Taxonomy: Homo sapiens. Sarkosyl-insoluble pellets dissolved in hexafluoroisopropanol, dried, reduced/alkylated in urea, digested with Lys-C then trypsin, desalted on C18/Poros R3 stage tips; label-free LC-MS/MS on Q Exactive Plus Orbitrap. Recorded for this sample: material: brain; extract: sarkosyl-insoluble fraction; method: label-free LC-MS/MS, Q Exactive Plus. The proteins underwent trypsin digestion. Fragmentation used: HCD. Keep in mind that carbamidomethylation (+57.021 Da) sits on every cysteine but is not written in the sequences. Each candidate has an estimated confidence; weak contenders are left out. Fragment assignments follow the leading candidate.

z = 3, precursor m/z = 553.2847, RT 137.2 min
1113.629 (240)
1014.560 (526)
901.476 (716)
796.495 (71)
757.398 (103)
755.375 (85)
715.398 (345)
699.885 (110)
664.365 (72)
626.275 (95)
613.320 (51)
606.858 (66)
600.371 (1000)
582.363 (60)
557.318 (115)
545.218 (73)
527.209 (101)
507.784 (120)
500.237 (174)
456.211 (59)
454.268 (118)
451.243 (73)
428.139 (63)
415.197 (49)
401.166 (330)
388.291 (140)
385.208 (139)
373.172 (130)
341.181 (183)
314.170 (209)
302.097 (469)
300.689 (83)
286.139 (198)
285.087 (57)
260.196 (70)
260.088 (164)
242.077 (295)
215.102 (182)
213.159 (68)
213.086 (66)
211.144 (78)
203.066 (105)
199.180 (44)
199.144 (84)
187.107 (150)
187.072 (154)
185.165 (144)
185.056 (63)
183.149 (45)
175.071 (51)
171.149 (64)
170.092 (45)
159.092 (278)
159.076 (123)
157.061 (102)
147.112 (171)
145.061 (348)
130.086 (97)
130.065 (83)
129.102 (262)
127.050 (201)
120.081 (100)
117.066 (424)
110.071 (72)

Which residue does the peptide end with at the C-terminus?
Lysine (K).

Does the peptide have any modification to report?
None.

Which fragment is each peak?
147.112  y1
260.196  y2
388.291  y3
600.371  y5
300.689  y5(2+)
715.398  y6
901.476  y7
451.243  y7(2+)
1014.560  y8
507.784  y8(2+)
1113.629  y9
557.318  y9(2+)
606.858  y10(2+)
664.365  y11(2+)
699.885  y12(2+)
757.398  y13(2+)
145.061  b2
260.088  b3
545.218  b6
129.102  y1-H2O
130.086  y1-NH3
582.363  y5-H2O
127.050  b2-H2O
242.077  b3-H2O
428.139  b5-H2O
527.209  b6-H2O
626.275  b7-H2O
117.066  a2
159.076  DA-CO internal
171.149  VV-CO internal
175.071  SD-CO internal
185.056  SD-H2O internal
185.165  VI-CO internal
187.072  DA internal
187.107  DV-CO internal
199.144  VV internal
203.066  SD internal
213.086  DP internal
213.159  VI internal
215.102  DV internal
286.139  ADV internal
302.097  DAD internal
314.170  DVV internal
341.181  PDK internal
385.208  ADVV internal
401.166  DADV internal
415.197  IWD internal
454.268  PDKL internal
456.211  DPDK internal
159.092  immonium W

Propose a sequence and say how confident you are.
1. GSDADVVIWDPDKLK, probability 99%

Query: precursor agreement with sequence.
We calculate m/z 553.2859, so the error is -2.2 ppm.

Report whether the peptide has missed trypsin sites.
Missed after K13; count 1.